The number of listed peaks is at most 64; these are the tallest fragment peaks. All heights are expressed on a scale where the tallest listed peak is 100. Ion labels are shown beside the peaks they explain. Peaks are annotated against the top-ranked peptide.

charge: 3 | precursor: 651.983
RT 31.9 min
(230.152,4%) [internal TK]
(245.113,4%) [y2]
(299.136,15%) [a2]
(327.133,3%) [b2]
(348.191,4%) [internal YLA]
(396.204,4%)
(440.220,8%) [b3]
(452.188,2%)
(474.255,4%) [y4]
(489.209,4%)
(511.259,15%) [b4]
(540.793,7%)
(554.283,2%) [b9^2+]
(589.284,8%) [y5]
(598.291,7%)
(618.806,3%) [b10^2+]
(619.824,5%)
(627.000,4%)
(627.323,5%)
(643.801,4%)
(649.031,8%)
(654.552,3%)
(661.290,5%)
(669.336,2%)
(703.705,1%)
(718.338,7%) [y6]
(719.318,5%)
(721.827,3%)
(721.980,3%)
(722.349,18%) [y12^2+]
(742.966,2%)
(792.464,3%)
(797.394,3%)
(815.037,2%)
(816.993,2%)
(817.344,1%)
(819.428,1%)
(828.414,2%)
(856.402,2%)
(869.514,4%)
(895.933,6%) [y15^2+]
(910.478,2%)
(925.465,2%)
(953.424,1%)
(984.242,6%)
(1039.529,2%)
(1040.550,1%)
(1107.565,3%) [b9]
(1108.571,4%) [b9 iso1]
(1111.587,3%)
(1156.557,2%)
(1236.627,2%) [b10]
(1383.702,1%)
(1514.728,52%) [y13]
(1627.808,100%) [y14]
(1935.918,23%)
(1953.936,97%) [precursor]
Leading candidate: YYLAPKIEEEEDTKPE
Probability correct: 0.99
Modifications: none
Elemental formula: C88H132N18O32
Theoretical neutral mass: 1952.9255 Da
Backbone bonds with an ion: 9 of 15
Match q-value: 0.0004
Protein: Proliferating cell nuclear antigen 2 (PCNA2, Q9ZW35)
Species: Arabidopsis thaliana
Order not fixed by the main ion series: P5-E9, T13-K14, P15-E16

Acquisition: The analysed material came from Arabidopsis thaliana. Recorded for this sample: material: flower buds; genotype: pPCNA1-PCNA1-TagRFP expressing; treatment: pull-down with RFP-Trap; extract: formaldehyde cross-linked RFP-Trap immunoprecipitate. Cleaved with trypsin. Acquisition instrument: timsTOF Pro 2.